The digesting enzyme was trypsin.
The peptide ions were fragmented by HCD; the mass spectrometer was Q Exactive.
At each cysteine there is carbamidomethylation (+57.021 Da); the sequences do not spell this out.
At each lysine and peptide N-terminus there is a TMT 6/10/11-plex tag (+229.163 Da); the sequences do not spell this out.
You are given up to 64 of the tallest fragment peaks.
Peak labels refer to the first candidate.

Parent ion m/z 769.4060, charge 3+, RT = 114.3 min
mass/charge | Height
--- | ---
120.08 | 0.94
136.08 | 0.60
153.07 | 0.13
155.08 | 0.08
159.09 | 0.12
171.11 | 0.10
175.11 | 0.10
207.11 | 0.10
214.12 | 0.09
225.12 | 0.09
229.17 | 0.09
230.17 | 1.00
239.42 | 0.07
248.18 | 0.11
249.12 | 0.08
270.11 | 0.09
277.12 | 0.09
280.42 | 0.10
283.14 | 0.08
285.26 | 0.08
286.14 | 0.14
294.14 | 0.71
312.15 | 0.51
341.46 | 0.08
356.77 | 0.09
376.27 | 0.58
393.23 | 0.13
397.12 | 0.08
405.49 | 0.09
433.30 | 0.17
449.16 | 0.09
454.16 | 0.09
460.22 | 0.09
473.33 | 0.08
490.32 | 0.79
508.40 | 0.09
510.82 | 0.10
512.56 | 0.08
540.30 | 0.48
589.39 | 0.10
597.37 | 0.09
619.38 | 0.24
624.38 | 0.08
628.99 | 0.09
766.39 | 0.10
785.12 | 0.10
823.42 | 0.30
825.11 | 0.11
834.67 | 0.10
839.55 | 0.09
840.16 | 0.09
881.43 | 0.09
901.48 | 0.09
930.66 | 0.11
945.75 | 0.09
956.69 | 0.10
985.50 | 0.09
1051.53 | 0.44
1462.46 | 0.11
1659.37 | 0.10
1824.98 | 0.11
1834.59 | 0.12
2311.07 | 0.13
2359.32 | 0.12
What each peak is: 120.08 (imm. F), 136.08 (imm. Y), 214.12 (VGG internal), 230.17 (tag ion), 286.14 (GID internal), 376.27 (y1), 393.23 (b1), 433.30 (y2), 490.32 (y3), 540.30 (b2), 589.39 (y4), 766.39 (b4), 823.42 (b5), 1051.53 (b7)
Peptide matches:
  YFPEGIDIYFENVGGK (high)
Mods: only the fixed ones
Theoretical neutral mass: 2305.2036 Da
Error: -3.2 ppm
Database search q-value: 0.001
Observed mass: 2305.196 Da
Residues the ladder does not order: P3-E4, I6-D7, I8-N12